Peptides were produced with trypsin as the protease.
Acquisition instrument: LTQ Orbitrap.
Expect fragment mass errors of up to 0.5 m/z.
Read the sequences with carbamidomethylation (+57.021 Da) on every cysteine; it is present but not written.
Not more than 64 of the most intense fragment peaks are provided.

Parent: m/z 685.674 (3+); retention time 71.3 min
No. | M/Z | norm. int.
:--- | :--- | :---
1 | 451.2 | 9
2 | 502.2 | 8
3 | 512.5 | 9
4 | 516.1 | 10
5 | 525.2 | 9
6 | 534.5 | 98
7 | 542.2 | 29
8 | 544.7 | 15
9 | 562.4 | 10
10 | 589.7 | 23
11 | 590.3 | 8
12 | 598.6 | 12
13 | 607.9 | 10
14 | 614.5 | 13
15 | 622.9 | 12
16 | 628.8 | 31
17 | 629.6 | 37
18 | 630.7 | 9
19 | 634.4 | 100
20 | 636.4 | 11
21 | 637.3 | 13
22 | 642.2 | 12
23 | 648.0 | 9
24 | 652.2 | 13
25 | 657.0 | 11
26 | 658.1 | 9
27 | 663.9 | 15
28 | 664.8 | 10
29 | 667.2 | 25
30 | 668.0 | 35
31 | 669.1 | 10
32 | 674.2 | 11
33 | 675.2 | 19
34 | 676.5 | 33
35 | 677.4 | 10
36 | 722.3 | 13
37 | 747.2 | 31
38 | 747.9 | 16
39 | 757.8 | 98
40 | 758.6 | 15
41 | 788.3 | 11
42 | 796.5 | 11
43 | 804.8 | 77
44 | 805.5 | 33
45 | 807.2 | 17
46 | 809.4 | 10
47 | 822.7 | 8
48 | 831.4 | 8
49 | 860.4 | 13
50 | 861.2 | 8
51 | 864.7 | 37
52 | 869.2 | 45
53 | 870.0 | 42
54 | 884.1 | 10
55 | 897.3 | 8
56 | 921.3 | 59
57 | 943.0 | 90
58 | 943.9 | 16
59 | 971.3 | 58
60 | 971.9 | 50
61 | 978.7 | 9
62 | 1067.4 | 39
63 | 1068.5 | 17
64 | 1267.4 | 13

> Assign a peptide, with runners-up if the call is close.
LGFEDLIAEPETTHSFDK[Label:13C(6)]
Confidence: high, 99%

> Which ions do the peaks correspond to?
{"y4": 502.2, "y9": 1067.4, "y9++": 534.5, "y11 +AE": 1267.4, "y11++": 634.4, "y13++ +LI": 747.2, "y14++ +D": 804.8, "y15++ +E": 869.2, "y16++ +F": 943.0, "y17++ +G": 971.3, "b5": 562.4, "b6 +L": 675.2, "b7 +I": 788.3, "b11++": 607.9, "y6-H2O": 722.3, "a8": 831.4, "y9 isotope": 1068.5}

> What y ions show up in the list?
y4, y9, y11, y13, y14, y15, y16 and y17.

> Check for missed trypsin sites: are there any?
Zero.

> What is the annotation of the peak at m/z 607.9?
Ion b11++ is the peak at m/z 607.9: the first 11 residues (LGFEDLIAEPE), charge 2+.